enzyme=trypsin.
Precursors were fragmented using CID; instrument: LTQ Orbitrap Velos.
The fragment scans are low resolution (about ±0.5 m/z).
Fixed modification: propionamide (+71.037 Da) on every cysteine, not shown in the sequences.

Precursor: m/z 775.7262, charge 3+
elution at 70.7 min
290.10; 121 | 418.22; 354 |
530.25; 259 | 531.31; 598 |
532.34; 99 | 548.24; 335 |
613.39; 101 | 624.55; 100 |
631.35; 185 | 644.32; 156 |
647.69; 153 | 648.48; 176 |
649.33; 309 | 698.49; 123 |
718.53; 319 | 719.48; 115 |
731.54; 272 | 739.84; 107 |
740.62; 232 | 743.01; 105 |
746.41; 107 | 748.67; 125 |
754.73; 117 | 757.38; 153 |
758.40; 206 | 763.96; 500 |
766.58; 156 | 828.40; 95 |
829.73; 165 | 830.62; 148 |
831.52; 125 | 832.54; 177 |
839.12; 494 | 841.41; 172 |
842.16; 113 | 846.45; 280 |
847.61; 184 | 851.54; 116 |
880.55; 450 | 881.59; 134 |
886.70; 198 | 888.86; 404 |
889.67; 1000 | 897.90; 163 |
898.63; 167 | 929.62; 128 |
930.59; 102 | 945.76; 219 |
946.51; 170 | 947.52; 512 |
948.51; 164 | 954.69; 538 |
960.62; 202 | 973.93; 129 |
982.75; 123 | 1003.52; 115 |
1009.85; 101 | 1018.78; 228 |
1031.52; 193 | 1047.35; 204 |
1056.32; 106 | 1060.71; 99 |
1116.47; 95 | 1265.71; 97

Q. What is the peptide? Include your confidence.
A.
1. LTM[+15.9949]SVTPTLASM[+15.9949]LTDSLLQDR, near certain

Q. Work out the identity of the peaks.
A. 889.67: y16^2, 531.31: y4, 954.69: b18^2, 947.52: y8, 839.12: y15^2, 880.55: y16-18^2, 418.22: y3, 548.24: b5, 649.33: b6, 846.45: y7, 530.25: b5-18, 740.62: b14^2, 1018.78: b19^2, 960.62: b9, 1031.52: b10, 631.35: b6-18, 847.61: y7 isotope, 832.54: b16-18^2, 841.41: b16^2, 948.51: y8 isotope, 897.90: b17^2, 644.32: y5, 647.69: y11^2, 982.75: y18^2, 290.10: y2, 746.41: b7, 739.84: y13^2, 1056.32: y19^2, 624.55: b12-18^2, 532.34: y4 isotope, 1060.71: y9, 1265.71: b12, 828.40: y7-18